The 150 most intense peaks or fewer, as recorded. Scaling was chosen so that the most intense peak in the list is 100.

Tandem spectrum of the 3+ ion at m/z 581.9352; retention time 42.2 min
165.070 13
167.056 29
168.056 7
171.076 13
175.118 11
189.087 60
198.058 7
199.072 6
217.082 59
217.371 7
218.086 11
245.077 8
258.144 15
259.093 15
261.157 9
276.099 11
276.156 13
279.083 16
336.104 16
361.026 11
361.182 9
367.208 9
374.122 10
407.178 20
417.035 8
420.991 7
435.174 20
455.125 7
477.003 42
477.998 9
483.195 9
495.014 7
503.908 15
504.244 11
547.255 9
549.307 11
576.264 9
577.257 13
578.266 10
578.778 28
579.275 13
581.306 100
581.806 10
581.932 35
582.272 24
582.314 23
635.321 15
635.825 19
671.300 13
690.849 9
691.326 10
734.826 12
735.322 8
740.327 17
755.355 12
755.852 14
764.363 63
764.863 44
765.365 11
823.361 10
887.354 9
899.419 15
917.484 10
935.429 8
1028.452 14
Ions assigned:
| m/z | ion |
|---|---|
| 764.363 | y12²⁺ |
| 189.087 | a2 |
| 217.082 | b2 |
| 764.863 | y12²⁺ M+1 |
| 581.932 | parent³⁺ |
| 578.778 | y9²⁺ |
| 582.272 | parent³⁺ M+1 |
| 635.825 | y10²⁺ M+1 |
| 258.144 | y2-H2O |
| 899.419 | y7 |
| 259.093 | EE internal |
| 635.321 | y10²⁺ |
| 1028.452 | y8 |
| 755.852 | y12-NH3²⁺ |
| 579.275 | y9²⁺ M+1 |
| 671.300 | y5 |
| 276.156 | y2 |
| 734.826 | b12²⁺ |
| 755.355 | y12-H2O²⁺ |
| 765.365 | y12²⁺ M+2 |
| 218.086 | b2 M+1 |
| 691.326 | y11-NH3²⁺ |
| 576.264 | parent-NH3³⁺ |
| 735.322 | b12²⁺ M+1 |
| 199.072 | b2-H2O |
Plausible peptides:
1. SEEEIKEVEHEEEK (99%)
Modifications: none | Chemical formula: C72H114N18O32 | Explained intensity: 48% | Observed mass: 1742.784 Da | Stretches of unproven order: S1-E2, V8-E9, H10-E12, E13-K14

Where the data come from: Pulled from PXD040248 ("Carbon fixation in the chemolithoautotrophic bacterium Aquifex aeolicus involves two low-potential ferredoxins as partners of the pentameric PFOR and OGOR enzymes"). Sample origin: Aquifex aeolicus. Recorded for this sample: strain: VF5; material: cells; medium: SME mineral medium with thiosulfate under H2/CO2; time: late exponential phase; extract: total protein extract (5% SDS), S-Trap digestion. Protease for the digest: trypsin. Mass spectrometer Q Exactive, fragmentation HCD.